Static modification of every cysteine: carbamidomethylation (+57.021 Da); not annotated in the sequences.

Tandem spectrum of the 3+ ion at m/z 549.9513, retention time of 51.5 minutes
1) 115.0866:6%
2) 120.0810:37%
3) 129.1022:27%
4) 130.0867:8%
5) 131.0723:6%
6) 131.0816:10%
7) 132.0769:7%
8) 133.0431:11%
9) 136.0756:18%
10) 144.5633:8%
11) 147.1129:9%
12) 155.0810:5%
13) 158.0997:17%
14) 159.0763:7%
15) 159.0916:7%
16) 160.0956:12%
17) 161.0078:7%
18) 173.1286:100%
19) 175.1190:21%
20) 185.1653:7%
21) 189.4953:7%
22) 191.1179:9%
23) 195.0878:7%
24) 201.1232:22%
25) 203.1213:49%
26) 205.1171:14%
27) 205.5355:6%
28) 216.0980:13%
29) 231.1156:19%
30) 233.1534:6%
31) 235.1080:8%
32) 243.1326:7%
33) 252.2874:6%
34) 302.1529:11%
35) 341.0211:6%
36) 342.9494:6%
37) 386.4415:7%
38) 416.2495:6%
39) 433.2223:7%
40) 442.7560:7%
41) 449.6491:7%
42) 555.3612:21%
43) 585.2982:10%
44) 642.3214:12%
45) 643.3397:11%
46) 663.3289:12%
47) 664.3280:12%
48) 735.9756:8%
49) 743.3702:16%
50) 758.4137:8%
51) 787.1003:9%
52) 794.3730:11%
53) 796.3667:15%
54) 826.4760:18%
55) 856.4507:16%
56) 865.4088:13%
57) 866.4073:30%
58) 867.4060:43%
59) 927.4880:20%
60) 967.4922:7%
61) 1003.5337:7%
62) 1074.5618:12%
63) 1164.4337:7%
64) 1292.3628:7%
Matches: {"SLSANTFAITGHAETK": "confident, 99%"}
Mods: none | Error: +3.4 ppm | Share of listed intensity explained: 33% | Bonds covered: 8 of 15 | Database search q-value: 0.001 | Order not fixed by the main ion series: S1-L2, S3-T6, H12-T15
Interpreted peaks: 173.1286 = a2 | 120.0810 = imm. F | 129.1022 = y1-H2O | 201.1232 = b2 | 927.4880 = y9 | 743.3702 = y7 | 856.4507 = y8 | 642.3214 = y6 | 1074.5618 = y10 | 585.2982 = y5 | 147.1129 = y1 | 130.0867 = y1-NH3

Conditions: The sample was sourced from Dicentrarchus labrax. Digestion was done with trypsin. The spectra were recorded on Q Exactive.